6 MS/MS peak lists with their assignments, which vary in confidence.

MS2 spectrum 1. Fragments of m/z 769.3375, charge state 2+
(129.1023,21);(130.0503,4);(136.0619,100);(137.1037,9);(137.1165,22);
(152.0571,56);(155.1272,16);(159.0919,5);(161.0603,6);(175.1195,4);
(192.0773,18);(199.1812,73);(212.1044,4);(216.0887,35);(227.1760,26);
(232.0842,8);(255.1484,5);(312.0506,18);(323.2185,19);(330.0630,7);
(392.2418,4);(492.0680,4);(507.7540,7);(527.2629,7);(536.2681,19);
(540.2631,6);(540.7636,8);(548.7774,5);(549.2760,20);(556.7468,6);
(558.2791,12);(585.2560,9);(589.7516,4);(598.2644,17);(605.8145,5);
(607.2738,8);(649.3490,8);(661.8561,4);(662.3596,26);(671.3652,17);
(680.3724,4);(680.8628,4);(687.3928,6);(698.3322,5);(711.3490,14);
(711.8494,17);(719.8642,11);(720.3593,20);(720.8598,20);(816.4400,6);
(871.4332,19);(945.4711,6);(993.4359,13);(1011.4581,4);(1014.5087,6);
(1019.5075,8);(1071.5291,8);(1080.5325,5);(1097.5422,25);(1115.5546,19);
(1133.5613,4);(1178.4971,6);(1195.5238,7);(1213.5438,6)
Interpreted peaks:
155.1272: y1 +K(+8)
323.2185: y3 +PA
227.1760: b2 +LI
137.1165: y1-H2O
392.2418: y4-H3PO4
687.3928: y6-H3PO4
816.4400: y7-H3PO4
945.4711: y8-H3PO4
556.7468: y9-H3PO4 2+
1213.5438: y10-H3PO4
607.2738: y10-H3PO4 2+
199.1812: a2
720.3593: p-H3PO4 2+
720.8598: p-H3PO4 2+ M+1
Assignment: LITS(ph)EEER(+10)S(ph)PAK(+8)
Assignment confidence: 95%
Alternative assignments: LIT(ph)SEEER(+10)S(ph)PAK(+8) (prob. 5%)
Chemical formula: C45[13C]12H100N10[15N]6O28P2; Bond coverage: 3 of 11

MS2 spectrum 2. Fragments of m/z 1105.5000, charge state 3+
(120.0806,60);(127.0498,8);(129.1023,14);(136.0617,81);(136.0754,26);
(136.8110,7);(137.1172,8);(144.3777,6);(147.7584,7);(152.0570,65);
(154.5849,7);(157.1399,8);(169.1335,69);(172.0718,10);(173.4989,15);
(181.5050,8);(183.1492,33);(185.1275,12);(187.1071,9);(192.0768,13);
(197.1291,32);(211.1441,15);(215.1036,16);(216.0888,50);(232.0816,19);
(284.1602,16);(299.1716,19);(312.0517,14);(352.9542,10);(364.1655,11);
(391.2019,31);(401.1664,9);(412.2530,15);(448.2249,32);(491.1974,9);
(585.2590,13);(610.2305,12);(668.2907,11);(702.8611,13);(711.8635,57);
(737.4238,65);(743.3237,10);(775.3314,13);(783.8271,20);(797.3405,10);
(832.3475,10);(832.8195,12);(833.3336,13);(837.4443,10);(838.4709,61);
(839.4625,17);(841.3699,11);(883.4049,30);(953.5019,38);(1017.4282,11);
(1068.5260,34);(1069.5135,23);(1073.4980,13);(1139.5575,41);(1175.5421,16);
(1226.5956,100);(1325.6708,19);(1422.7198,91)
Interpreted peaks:
185.1275: y1 +R(+10)
299.1716: y2 +N
412.2530: y3 +L
737.4238: y6 +PEV
838.4709: y7 +T
953.5019: y8 +D
1068.5260: y9 +D
1139.5575: y10 +A
1226.5956: y11 +S
1325.6708: y12 +V
1422.7198: y13 +P
711.8635: y13 2+
215.1036: b2 +VD
401.1664: b4 +GE
702.8611: y13-H2O 2+
832.8195: b16-H2O 2+
841.3699: b17-H3PO4 2+
187.1071: a2
169.1335: int(PV-CO)
183.1492: int(PL-CO)
197.1291: int(PV)
211.1441: int(PL)
284.1602: int(PVS)
585.2590: int(PVSADD)
833.3336: b16-H2O 2+ M+1
839.4625: y7 M+1
1069.5135: y9 M+1
Assignment: VDGETASDSESR(+10)AES(ph)APLPVSADDTPEVLNR(+10)
Assignment confidence: 30%
Alternative assignments: VDGETASDS(ph)ESR(+10)AESAPLPVSADDTPEVLNR(+10) (prob. 20%); VDGETASDSES(ph)R(+10)AESAPLPVSADDTPEVLNR(+10) (prob. 20%); VDGETAS(ph)DSESR(+10)AESAPLPVSADDTPEVLNR(+10) (prob. 20%)

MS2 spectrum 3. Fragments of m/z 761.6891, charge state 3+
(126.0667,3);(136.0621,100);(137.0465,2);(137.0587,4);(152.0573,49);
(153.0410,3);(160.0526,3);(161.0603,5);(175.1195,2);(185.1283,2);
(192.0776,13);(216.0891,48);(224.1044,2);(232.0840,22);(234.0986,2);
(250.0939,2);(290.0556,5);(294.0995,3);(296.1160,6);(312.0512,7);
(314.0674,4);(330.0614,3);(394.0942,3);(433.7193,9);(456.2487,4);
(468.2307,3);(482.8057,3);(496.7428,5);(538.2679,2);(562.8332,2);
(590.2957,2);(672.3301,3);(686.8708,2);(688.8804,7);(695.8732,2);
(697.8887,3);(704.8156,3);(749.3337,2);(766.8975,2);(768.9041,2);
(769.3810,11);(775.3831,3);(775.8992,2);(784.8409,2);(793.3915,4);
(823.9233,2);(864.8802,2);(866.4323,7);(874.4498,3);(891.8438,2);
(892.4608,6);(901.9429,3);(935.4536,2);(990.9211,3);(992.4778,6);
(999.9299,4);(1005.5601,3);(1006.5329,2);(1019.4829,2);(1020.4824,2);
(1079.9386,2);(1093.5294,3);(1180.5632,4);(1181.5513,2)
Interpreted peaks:
185.1283: y1 +R(+10)
456.2487: y4 +SPS
672.3301: y6 +SE
769.3810: y7 +P
866.4323: y8 +P
433.7193: y8 2+
793.3915: b8
892.4608: b9 +V
935.4536: y9-H3PO4
468.2307: y9-H3PO4 2+
992.4778: y10-H3PO4
496.7428: y10-H3PO4 2+
1093.5294: y11-H3PO4
1180.5632: y12-H3PO4
775.3831: b8-H2O
874.4498: b9-H2O
1181.5513: y12-H3PO4 M+1
Assignment: TPSHPTATVLSTGS(ph)PPSESPSR(+10)
Assignment confidence: 99%
Chemical formula: C86[13C]6H150N23[15N]4O38P; Bond coverage: 7 of 21

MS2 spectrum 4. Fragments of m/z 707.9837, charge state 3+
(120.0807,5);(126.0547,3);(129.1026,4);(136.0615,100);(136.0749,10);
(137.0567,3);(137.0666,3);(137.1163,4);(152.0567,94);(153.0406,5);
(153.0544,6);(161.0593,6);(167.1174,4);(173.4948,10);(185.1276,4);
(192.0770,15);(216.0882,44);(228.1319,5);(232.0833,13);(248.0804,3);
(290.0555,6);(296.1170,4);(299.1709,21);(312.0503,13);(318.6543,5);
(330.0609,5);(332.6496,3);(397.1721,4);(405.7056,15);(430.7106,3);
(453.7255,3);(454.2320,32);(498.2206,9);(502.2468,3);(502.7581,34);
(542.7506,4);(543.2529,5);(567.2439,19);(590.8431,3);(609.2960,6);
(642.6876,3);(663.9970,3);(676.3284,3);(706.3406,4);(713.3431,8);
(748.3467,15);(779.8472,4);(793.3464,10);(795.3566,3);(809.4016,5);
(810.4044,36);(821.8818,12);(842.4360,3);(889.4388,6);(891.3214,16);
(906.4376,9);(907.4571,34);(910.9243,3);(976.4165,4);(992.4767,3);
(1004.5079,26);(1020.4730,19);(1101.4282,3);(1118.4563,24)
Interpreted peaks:
185.1276: y1 +R(+10)
299.1709: y2 +N
713.3431: y6
810.4044: y7 +P
405.7056: y7 2+
907.4571: y8 +P
454.2320: y8 2+
1004.5079: y9 +P
502.7581: y9 2+
498.2206: b4
891.3214: b7 +S(ph)PE
1118.4563: b9 +LN
167.1174: y1-H2O
397.1721: y3-NH3
889.4388: y8-H2O
567.2439: b5-H3PO4
332.6496: b6-H3PO4 2+
793.3464: b7-H3PO4
906.4376: b8-H3PO4
1020.4730: b9-H3PO4
1101.4282: b9-NH3
228.1319: int(LN)
609.2960: int(PPGIED)
Assignment: SR(+10)EDS(ph)PELNPPPGIEDNR(+10)
Assignment confidence: 98%
Chemical formula: C71[13C]12H133N18[15N]8O36P; Bond coverage: 8 of 17

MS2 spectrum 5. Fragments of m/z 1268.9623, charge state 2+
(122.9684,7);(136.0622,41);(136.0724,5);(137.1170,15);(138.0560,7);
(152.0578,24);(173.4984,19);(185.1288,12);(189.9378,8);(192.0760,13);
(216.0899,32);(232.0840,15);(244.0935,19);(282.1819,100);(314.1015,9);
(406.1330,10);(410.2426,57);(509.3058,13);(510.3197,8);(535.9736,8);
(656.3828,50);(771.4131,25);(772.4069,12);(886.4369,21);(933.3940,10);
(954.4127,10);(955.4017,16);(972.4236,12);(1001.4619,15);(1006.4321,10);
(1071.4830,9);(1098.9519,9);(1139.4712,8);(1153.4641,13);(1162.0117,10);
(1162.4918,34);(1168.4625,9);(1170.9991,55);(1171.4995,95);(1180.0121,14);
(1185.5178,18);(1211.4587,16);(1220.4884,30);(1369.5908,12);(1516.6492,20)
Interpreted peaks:
185.1288: y1 +R(+10)
282.1819: y2 +P
410.2426: y3 +Q
509.3058: y4 +V
656.3828: y5 +F
771.4131: y6 +D
886.4369: y7 +D
1001.4619: y8 +D
1168.4625: y9 +S(ph)
244.0935: b2 +NE
972.4236: b8
1185.5178: y10-H3PO4
314.1015: b3-NH3
954.4127: b8-H2O
955.4017: b8-NH3
772.4069: y6 M+1
Assignment: NESEDNK(+8)FS(ph)DDS(ph)DDDFVQPR(+10)
Assignment confidence: 99%
Chemical formula: C84[13C]12H141N21[15N]6O49P2; Bond coverage: 11 of 19

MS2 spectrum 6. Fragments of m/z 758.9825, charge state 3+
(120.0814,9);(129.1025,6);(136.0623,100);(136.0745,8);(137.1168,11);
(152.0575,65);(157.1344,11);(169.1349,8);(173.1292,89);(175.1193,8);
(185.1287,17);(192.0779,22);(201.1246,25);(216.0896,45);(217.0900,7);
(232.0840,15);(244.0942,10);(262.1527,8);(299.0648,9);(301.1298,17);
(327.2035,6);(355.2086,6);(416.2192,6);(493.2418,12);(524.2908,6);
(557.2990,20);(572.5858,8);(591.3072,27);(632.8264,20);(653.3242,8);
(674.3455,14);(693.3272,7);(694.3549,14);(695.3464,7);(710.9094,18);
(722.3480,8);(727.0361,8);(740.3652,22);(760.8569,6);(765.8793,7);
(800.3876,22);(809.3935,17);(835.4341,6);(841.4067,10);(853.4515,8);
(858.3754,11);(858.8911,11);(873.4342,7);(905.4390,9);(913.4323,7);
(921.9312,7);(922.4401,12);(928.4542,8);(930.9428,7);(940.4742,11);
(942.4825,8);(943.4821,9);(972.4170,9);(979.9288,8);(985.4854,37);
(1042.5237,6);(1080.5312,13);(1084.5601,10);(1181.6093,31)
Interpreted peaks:
185.1287: y1 +R(+10)
327.2035: y3 +AA
557.2990: y5 +TE
694.3549: y6 +H
841.4067: y7 +F
928.4542: y8 +S
985.4854: y9 +G
493.2418: y9 2+
1084.5601: y10 +V
1181.6093: y11 +P
591.3072: y11 2+
760.8569: y14 2+ +GTT(ph)
201.1246: b2 +SL
632.8264: y12-H3PO4 2+
740.3652: y15-H3PO4 2+
173.1292: a2
244.0942: int(GGE)
120.0814: Imm-F
695.3464: y6 M+1
Assignment: SLGGES(ph)SGGTT(ph)PVGSFHTEAAR(+10)
Assignment confidence: 55%
Alternative assignments: SLGGESS(ph)GGTT(ph)PVGSFHTEAAR(+10) (prob. 35%)

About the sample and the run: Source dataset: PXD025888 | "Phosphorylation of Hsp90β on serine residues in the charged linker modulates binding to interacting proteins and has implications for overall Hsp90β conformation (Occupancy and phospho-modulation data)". This one is from Homo sapiens. MS/MS acquired on Orbitrap Fusion.